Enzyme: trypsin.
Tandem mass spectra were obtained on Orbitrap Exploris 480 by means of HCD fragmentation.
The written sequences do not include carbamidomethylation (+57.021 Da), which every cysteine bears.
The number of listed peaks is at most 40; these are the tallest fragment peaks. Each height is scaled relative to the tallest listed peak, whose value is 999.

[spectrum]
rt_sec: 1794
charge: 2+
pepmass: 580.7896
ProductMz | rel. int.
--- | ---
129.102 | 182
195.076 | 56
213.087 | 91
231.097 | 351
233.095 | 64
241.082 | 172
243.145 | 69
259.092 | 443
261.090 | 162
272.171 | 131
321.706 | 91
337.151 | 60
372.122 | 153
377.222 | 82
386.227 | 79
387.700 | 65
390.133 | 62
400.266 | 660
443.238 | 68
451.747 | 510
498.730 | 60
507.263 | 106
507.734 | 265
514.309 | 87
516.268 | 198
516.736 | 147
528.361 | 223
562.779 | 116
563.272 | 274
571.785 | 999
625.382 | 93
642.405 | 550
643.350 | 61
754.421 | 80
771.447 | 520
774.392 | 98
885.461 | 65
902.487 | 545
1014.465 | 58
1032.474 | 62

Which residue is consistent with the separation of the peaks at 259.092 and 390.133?
Here the gap is 131.041, a match for methionine (M) with its residue mass of 131.040.

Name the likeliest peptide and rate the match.
EEMENKPRK
Confidence in the match: confident

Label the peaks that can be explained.
400.266 y3; 528.361 y4; 642.405 y5; 321.706 y5^2+; 771.447 y6; 386.227 y6^2+; 902.487 y7; 451.747 y7^2+; 516.268 y8^2+; 259.092 b2; 390.133 b3; 1014.465 b8; 507.734 b8^2+; 129.102 y1-18; 625.382 y5-17; 754.421 y6-17; 377.222 y6-18^2+; 885.461 y7-17; 443.238 y7-17^2+; 507.263 y8-18^2+; 241.082 b2-18; 372.122 b3-18; 498.730 b8-18^2+; 231.097 a2; 571.785 p-18^2+; 233.095 int EM-28; 243.145 int NK; 261.090 int EM

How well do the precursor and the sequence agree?
m/z calculated: 580.7901. Resulting error: -0.8 ppm.

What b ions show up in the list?
b2, b3 and b8.